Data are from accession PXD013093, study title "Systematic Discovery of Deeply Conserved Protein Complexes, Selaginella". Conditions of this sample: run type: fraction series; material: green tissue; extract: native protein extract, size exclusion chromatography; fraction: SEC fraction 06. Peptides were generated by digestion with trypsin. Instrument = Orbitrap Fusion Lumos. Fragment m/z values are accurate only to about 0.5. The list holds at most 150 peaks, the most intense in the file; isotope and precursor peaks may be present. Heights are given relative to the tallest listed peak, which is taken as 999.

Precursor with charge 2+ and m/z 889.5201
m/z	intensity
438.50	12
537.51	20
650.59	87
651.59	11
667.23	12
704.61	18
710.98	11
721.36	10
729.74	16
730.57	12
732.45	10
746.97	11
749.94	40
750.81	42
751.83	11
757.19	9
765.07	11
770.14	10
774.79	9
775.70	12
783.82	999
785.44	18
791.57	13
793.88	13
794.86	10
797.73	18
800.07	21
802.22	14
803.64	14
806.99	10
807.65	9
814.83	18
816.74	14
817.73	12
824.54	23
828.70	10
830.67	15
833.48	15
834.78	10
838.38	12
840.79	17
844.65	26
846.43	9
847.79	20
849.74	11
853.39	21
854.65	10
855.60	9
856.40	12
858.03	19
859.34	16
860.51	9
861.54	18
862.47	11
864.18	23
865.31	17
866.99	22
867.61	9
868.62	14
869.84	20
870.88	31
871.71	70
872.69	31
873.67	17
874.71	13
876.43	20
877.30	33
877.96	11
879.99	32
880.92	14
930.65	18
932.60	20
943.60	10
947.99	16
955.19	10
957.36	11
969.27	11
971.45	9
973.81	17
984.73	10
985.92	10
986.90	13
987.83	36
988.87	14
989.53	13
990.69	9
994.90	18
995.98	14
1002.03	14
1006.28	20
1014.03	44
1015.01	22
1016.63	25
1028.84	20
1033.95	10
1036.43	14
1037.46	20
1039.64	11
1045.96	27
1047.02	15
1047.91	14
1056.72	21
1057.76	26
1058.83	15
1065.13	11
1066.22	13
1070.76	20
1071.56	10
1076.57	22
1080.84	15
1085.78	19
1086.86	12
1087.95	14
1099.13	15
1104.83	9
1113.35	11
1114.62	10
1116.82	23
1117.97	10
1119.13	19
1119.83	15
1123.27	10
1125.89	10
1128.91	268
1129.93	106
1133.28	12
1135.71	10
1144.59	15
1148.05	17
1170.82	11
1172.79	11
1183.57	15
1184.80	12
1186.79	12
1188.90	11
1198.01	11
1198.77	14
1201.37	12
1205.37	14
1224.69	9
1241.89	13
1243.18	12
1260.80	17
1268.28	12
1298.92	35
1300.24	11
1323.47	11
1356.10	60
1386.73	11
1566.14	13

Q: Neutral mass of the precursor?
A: Evaluating 2 × (m/z − 1.00728) gives 1777.026 Da.

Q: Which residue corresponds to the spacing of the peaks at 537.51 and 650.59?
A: The gap equals 113.08 and corresponds to leucine or isoleucine (L/I), which has a residue mass of 113.08.

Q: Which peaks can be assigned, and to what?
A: y15++ (783.82) | y10 (1128.91) | y10 13C (1129.93) | b7 (650.59) | y13 (1356.10) | y12 (1298.92) | b11-H2O (1056.72) | b6 (537.51) | b7 13C (651.59)

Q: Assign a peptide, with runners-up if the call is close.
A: VIPIGGLPVDISDLELK (prob. 99%)